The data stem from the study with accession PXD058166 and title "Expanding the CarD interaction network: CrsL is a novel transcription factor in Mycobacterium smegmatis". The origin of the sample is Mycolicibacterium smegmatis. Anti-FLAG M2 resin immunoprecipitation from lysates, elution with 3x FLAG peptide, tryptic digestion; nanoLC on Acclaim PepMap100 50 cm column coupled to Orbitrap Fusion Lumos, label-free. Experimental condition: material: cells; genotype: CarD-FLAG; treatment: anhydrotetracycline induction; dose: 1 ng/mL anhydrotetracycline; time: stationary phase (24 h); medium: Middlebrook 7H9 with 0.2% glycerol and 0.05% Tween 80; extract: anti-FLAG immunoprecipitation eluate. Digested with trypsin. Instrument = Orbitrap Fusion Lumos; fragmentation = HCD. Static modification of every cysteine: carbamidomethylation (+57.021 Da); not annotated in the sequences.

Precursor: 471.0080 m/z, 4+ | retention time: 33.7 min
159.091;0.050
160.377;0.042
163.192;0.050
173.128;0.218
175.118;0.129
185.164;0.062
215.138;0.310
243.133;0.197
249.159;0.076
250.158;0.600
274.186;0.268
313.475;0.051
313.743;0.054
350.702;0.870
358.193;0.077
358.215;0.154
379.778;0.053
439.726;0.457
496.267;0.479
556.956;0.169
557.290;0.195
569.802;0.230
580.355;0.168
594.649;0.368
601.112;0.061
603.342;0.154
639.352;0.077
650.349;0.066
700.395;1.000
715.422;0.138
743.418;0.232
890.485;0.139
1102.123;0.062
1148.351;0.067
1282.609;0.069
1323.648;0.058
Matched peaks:
mz,ion
175.118,y1 +R
250.158,y4++ +ARP
358.193,y6++ +TD
439.726,y7++ +Y
496.267,y8++ +L
569.802,y9++ +F
556.956,y14+++
594.649,y15+++ +L
580.355,b6
743.418,b7 +Y
890.485,b8 +F
185.164,a2
715.422,a7
557.290,y14+++ iso1
Matches:
#1 VLRPGGYFLYTDARPR: high
PTMs: none
Chemical formula: C87H133N25O22
Monoisotopic mass: 1880.0057 Da
Error: -1.5 ppm
Matched intensity: 46%
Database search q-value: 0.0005
Organism: Mycolicibacterium smegmatis
Observed mass: 1880.003 Da
Order taken from the database: R3-G6, T11-D12, A13-P15